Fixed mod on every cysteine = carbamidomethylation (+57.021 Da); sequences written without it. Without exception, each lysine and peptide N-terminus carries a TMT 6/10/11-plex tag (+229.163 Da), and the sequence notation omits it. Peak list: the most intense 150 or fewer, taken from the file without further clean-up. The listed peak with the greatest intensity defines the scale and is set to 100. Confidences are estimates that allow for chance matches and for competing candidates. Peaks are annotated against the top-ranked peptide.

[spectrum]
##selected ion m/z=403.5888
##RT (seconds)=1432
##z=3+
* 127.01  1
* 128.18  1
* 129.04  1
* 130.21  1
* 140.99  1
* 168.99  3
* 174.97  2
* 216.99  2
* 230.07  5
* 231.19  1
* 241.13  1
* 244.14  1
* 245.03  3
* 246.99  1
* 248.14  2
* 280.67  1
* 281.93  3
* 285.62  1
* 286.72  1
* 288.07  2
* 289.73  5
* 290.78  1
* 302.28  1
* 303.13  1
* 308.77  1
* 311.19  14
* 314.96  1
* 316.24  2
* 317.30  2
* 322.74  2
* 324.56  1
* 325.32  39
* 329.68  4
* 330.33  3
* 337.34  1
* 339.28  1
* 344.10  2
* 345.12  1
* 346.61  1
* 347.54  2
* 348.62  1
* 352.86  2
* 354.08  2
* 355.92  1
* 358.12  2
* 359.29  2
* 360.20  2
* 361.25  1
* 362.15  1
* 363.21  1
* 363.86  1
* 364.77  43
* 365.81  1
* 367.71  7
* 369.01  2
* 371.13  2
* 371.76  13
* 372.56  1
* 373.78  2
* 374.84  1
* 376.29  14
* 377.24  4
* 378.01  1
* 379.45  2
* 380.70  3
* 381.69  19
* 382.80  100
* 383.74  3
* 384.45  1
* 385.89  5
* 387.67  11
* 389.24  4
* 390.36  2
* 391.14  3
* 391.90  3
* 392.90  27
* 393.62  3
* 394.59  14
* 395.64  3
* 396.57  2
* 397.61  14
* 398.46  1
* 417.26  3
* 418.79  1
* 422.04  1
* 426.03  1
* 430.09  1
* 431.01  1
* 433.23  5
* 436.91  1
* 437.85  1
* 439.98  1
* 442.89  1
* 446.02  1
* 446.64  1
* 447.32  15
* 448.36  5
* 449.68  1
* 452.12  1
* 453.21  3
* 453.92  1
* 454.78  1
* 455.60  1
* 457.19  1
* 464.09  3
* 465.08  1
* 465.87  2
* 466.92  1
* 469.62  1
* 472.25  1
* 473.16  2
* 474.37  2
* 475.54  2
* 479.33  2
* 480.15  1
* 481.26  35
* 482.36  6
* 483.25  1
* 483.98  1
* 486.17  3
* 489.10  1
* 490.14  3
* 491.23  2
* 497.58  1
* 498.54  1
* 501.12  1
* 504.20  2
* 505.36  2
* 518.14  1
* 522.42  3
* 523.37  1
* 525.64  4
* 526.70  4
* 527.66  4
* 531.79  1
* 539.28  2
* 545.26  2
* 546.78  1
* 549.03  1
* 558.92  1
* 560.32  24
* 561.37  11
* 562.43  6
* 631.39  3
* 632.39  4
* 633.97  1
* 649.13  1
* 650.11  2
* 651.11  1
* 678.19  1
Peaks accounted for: y_1 (376.29), y_2 (447.32), y_3 (560.32), y_5^2 (364.77), b_2 (481.26), b_4^2 (325.32), b_5^2 (381.69), precursor-18^3 (397.61), y_1 isotope (377.24), y_2 isotope (448.36), b_2 isotope (482.36), y_3 isotope (561.37)
Proposed peptide: NHPALAK (prob. 0.99)
Elemental formula: C49[13C]8H95N13[15N]2O13; Calculated mass: 1207.7443 Da; Share of listed intensity explained: 35%; Bond coverage: 4 of 6; Measured neutral mass: 1207.745 Da

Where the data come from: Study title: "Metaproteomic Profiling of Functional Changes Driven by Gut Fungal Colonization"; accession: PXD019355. The material is from Mus musculus. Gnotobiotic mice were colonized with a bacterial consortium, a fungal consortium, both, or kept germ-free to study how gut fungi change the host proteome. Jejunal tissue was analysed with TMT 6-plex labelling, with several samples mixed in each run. Experimental condition: material: jejunal tissue. Digestion was done with trypsin. Instrument: Orbitrap Fusion Lumos (fragmentation by CID). Expect fragment mass errors of up to 0.5 m/z.